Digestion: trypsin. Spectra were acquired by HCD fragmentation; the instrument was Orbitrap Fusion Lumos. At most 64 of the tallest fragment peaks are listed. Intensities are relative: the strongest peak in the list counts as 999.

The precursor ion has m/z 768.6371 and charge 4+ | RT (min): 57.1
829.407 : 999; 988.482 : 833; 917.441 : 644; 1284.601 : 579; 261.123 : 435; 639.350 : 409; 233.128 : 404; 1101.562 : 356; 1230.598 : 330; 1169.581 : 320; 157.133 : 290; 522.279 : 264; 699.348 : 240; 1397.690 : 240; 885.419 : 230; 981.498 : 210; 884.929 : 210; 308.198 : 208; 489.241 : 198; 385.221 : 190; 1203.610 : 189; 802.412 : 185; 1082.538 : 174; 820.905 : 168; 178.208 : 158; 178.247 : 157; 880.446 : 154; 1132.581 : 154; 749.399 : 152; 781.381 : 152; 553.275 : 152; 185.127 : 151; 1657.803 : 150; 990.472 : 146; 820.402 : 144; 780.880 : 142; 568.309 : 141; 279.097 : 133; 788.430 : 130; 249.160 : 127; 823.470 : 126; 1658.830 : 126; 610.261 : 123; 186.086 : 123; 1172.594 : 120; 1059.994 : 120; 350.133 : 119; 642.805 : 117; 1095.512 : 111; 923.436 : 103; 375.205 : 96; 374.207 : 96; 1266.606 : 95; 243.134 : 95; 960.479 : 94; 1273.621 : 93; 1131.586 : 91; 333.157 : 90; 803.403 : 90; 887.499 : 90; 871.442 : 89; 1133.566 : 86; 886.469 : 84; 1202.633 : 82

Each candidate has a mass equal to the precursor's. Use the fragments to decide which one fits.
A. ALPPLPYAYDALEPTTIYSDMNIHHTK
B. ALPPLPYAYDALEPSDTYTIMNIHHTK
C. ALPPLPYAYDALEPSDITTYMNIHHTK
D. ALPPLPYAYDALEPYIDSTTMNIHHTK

Option D: ALPPLPYAYDALEPYIDSTTMNIHHTK.

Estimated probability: 99%
Explained peaks: {"385.22": "y3", "522.28": "y4", "749.40": "y6", "375.21": "y6^2", "880.45": "y7", "981.50": "y8", "1082.54": "y9", "1169.58": "y10", "1284.60": "y11", "642.81": "y11^2", "1397.69": "y12", "699.35": "y12^2", "780.88": "y13^2", "1657.80": "y14", "829.41": "y14^2", "553.28": "y14^3", "185.13": "b2", "823.47": "b8", "1101.56": "b10", "1172.59": "b11", "1266.61": "y11-H2O", "820.40": "y14-H2O^2", "820.91": "y14-NH3^2", "884.93": "y15-H2O^2", "885.42": "y15-NH3^2", "157.13": "a2", "233.13": "int. PY-CO", "243.13": "int. LE", "261.12": "int. PY", "279.10": "int. YD", "308.20": "int. LPP", "350.13": "int. AYD", "374.21": "int. LPY", "639.35": "int. PPLPYA", "781.38": "y13^2+i"}